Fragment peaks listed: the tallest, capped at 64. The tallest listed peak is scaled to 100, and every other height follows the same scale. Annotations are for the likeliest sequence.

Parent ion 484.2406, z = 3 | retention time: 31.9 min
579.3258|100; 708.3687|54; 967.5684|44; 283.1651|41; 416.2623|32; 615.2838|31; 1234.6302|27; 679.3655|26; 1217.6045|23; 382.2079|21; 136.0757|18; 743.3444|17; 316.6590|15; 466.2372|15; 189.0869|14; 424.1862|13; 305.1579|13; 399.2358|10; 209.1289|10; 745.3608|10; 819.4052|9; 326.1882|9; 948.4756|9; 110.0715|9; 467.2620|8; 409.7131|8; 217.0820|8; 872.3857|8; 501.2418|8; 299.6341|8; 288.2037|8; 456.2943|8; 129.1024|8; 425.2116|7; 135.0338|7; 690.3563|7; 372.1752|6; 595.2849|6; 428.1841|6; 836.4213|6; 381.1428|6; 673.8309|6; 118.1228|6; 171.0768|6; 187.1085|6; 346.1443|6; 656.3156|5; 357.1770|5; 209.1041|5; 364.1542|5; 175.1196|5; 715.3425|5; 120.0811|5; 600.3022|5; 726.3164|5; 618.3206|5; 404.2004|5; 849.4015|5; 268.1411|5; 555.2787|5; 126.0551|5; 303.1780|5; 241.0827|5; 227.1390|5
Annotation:
- y_2, 288.2037
- y_3, 416.2623
- y_4, 579.3258
- y_5, 708.3687
- y_6, 836.4213
- y_9, 1234.6302
- b_2, 217.0820
- b_4, 501.2418
- b_5, 615.2838
- b_6, 743.3444
- b_6²⁺, 372.1752
- b_7, 872.3857
- y_3-NH3, 399.2358
- y_5-H2O, 690.3563
- y_6-NH3, 819.4052
- y_6-H2O²⁺, 409.7131
- y_9-NH3, 1217.6045
- y_10-NH3²⁺, 673.8309
- b_5-NH3²⁺, 299.6341
- b_6-NH3, 726.3164
- b_7-NH3²⁺, 428.1841
- a_2, 189.0869
- immonium Y, 136.0757
Top candidate: SERQNQEYQRL, confident, 99%
Modified residues: none
Theoretical neutral mass: 1449.6961 Da
Error: +2.7 ppm
Matched intensity: 52%
Bond coverage: 7 of 10
Source protein: Keratin, type I cytoskeletal 19 (KRT19, P08727)
Protein positions: 356-366
Protein's organism: Homo sapiens
Observed mass: 1449.700 Da
Residues the ladder does not order: S1-E2, R3-Q4, R10-L11

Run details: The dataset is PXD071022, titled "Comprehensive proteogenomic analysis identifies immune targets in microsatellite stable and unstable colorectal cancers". Sample from Homo sapiens. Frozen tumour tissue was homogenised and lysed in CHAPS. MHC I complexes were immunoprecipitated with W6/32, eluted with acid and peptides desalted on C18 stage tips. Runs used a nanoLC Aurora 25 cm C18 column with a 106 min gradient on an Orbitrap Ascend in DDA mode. Recorded for this sample: material: primary tumor tissue (colon); clinical group: colorectal adenocarcinoma; extract: HLA class I peptides (W6/32 immunoprecipitation). The peptides were analyzed without enzymatic digestion. The spectra were recorded on Orbitrap Ascend.